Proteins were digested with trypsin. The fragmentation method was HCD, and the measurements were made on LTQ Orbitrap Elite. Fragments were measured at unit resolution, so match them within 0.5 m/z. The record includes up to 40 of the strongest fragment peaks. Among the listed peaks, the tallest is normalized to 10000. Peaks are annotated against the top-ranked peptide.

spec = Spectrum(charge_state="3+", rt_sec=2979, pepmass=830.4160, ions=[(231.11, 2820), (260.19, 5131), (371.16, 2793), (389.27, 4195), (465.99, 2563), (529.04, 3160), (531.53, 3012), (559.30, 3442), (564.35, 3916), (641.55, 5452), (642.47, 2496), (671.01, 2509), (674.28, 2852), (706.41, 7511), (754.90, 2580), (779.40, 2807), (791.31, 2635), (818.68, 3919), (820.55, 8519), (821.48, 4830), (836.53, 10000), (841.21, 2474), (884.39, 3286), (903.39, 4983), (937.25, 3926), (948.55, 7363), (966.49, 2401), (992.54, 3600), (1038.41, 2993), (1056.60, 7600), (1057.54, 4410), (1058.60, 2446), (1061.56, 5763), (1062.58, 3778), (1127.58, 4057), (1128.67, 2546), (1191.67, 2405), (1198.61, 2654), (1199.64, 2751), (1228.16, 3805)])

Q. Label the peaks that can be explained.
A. 231.11 (b_2), 260.19 (y_2), 371.16 (y_3-H2O), 389.27 (y_3), 529.04 (b_10^2+), 531.53 (y_9^2+), 559.30 (y_5), 564.35 (b_11^2+), 706.41 (y_6), 820.55 (y_7), 821.48 (y_7 iso1), 948.55 (y_8), 1056.60 (y_20^2+ or b_10), 1061.56 (y_9), 1062.58 (y_9 iso1), 1127.58 (b_11), 1128.67 (b_11 iso1), 1198.61 (b_12)

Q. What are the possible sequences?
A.
  ETFASHVQGVAATELQNM[Oxidation]GLELK: confident